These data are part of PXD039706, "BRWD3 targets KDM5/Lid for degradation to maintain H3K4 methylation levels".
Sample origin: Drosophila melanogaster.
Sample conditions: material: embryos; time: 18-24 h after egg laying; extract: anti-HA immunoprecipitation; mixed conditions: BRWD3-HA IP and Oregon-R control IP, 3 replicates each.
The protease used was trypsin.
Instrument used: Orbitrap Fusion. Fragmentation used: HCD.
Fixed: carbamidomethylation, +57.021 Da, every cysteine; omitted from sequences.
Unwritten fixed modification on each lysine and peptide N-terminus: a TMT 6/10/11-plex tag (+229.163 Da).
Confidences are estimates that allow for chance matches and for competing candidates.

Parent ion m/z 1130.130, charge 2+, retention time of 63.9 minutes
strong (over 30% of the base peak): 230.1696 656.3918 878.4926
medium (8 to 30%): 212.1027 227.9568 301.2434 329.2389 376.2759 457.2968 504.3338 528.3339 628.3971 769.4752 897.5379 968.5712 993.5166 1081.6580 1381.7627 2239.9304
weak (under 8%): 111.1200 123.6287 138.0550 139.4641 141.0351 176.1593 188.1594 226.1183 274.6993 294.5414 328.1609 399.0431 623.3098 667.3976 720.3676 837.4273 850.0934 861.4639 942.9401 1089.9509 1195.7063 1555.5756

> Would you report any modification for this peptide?
Nope.

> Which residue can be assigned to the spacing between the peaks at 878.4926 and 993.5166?
The gap comes to 115.0240. The residue that fits is aspartate (D), residue mass 115.0269.

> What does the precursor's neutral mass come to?
2258.245 Da, the result of (m/z minus 1.00728) times 2.

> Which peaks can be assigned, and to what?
{"376.2759": "y1+", "504.3338": "y2+", "667.3976": "y3+", "878.4926": "y5+", "993.5166": "y6+", "329.2389": "b1+", "457.2968": "b2+", "528.3339": "b3+", "656.3918": "b4+", "769.4752": "b5+", "897.5379": "b6+", "968.5712": "b7+", "1081.6580": "b8+", "1195.7063": "b9+", "1381.7627": "b11+", "861.4639": "y5-NH3+", "301.2434": "a1+", "628.3971": "a4+", "212.1027": "internal PN", "328.1609": "internal QAQ", "230.1696": "whole tag"}

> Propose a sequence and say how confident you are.
VQAQLQALNADPNYQK
Reliability: near certain, 99%
Alternatives: none

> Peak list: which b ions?
b1, b2, b3, b4, b5, b6, b7, b8, b9 and b11.

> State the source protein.
Chorion protein S36 (Cp36, P07182), residues 82 to 97.

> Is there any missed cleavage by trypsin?
Missed cleavages: none.

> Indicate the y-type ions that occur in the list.
y1, y2, y3, y5 and y6.